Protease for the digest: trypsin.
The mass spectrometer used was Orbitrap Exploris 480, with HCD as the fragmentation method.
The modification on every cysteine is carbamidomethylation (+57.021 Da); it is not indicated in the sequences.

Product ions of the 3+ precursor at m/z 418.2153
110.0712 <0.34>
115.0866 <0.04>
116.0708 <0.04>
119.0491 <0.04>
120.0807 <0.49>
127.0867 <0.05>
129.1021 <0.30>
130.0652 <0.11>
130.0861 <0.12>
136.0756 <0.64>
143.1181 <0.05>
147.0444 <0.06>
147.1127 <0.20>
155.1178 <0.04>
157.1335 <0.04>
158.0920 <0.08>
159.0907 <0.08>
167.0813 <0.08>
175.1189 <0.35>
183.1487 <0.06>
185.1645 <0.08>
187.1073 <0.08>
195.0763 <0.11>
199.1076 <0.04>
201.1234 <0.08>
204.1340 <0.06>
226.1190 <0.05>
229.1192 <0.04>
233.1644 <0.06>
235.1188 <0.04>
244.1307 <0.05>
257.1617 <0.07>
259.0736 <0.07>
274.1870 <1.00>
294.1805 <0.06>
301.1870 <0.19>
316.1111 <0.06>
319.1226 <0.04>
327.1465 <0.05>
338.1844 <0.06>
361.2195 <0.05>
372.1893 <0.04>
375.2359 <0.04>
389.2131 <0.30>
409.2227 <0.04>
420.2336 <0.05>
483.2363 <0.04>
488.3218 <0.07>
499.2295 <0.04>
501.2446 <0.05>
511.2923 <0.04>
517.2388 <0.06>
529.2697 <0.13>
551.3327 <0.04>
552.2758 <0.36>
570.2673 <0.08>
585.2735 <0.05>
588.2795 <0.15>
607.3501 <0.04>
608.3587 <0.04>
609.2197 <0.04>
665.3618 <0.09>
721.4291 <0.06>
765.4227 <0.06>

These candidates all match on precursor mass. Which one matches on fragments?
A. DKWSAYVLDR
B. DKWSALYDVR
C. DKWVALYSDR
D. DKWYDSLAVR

B, which is DKWSALYDVR.

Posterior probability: 0.98
Fragment matches: 175.1189 y1, 274.1870 y2, 389.2131 y3, 552.2758 y4, 665.3618 y5, 244.1307 b2, 517.2388 b4, 588.2795 b5, 158.0920 y1-NH3, 257.1617 y2-NH3, 372.1893 y3-NH3, 226.1190 b2-H2O, 499.2295 b4-H2O, 570.2673 b5-H2O, 136.0756 imm. Y, 159.0907 imm. W